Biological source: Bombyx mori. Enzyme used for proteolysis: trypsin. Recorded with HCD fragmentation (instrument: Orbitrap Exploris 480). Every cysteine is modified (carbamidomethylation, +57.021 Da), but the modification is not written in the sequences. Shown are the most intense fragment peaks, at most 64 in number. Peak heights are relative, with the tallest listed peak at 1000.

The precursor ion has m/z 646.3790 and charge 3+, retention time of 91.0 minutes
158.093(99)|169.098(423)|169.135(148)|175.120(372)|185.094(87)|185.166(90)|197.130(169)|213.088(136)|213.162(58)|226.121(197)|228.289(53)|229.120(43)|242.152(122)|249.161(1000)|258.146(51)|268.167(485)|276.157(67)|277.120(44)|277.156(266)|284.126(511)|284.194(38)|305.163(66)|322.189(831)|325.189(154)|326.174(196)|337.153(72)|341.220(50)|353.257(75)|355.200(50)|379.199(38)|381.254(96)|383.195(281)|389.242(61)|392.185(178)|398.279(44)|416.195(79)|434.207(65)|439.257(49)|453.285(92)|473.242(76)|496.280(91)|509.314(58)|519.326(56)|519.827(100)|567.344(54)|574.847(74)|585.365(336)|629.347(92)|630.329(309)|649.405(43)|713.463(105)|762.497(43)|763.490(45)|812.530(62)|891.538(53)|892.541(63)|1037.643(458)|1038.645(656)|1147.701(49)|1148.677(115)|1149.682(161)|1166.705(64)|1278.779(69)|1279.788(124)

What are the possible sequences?
1. YLDPAVIQPQVKPVLEK [99%]

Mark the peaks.
249.161 is a2, 258.146 is y2-H2O, 268.167 is int(PAV), 276.157 is y2, 277.156 is b2, 284.126 is int(DPA), 325.189 is int(PQV), 326.174 is int(LDP), 341.220 is int(VIQ), 381.254 is int(PAVI), 383.195 is int(DPAV), 389.242 is y3, 392.185 is b3, 439.257 is int(PVLE), 453.285 is int(PQVK), 509.314 is int(PAVIQ), 519.326 is y9++, 574.847 is y10-NH3++, 585.365 is y5, 649.405 is int(PQVKPV), 713.463 is y6, 812.530 is y7, 1037.643 is y9, 1147.701 is y10-H2O, 1148.677 is y10-NH3, 1149.682 is y10-NH3 isotope, 1278.779 is y11

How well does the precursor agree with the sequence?
Theoretical m/z 646.3751; mass error +6.1 ppm.

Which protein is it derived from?
Protein phosphatase PP2A regulatory subunit A (101741612, A0A8R2AHV8), residues 552 to 568 (not unique: other genes encoding it, 1).